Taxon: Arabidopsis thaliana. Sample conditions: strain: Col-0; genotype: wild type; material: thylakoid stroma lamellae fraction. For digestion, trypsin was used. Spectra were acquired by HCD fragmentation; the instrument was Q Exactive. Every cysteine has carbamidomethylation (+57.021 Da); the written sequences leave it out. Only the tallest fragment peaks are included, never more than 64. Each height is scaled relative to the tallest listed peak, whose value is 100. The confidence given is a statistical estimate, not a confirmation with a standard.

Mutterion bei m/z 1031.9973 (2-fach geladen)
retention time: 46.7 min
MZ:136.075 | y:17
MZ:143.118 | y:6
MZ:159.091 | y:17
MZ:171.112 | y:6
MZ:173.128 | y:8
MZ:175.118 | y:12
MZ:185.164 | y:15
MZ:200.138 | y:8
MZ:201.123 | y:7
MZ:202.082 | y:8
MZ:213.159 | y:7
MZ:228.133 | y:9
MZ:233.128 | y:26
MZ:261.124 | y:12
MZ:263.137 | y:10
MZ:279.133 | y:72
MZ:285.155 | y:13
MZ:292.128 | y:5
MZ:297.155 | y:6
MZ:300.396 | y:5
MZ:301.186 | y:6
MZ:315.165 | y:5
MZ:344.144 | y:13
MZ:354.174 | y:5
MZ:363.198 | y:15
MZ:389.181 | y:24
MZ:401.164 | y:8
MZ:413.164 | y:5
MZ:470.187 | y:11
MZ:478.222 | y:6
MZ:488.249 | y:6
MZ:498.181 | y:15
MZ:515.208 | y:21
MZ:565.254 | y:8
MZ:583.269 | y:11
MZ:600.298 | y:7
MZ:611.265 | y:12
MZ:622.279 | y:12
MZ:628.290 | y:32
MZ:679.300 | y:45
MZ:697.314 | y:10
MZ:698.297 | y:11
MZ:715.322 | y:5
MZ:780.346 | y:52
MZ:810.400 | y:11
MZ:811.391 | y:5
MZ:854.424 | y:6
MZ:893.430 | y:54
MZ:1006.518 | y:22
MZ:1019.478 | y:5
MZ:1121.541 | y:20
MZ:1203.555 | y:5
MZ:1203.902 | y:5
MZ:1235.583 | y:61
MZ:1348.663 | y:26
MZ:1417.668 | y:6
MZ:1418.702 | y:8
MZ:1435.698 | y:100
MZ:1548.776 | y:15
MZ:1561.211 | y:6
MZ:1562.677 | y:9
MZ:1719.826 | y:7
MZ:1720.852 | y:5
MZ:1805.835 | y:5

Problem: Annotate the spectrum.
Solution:
143.118 → int(IG-CO)
171.112 → int(IG)
173.128 → int(IS-CO)
175.118 → y1
200.138 → int(NI-CO)
201.123 → int(IS)
202.082 → int(GGS)
228.133 → int(NI)
285.155 → int(IGN)
297.155 → int(NIS-H2O)
315.165 → int(NIS)
344.144 → b3
363.198 → y3
401.164 → b4
478.222 → y4
498.181 → b5-NH3
515.208 → b5
565.254 → y5
600.298 → a6
611.265 → b6-NH3
622.279 → y6
628.290 → b6
679.300 → y7
697.314 → b7-H2O
698.297 → b7-NH3
715.322 → b7
780.346 → y8
810.400 → b8-H2O
811.391 → b8-NH3
893.430 → y9
1006.518 → y10
1121.541 → y11
1235.583 → y12
1348.663 → y13
1435.698 → y14
1548.776 → y15
1719.826 → y17

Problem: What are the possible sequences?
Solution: {"DDIGNISINDILTGGSDSTR": "confident"}

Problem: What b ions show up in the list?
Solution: b3, b4, b5, b6 and b7.

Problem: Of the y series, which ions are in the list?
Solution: y1, y3, y4, y5, y6, y7, y8, y9, y10, y11, y12, y13, y14, y15 and y17.

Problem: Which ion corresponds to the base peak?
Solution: For m/z 1435.698, the assignment is y14: the last 14 residues (SINDILTGGSDSTR), charge 1+.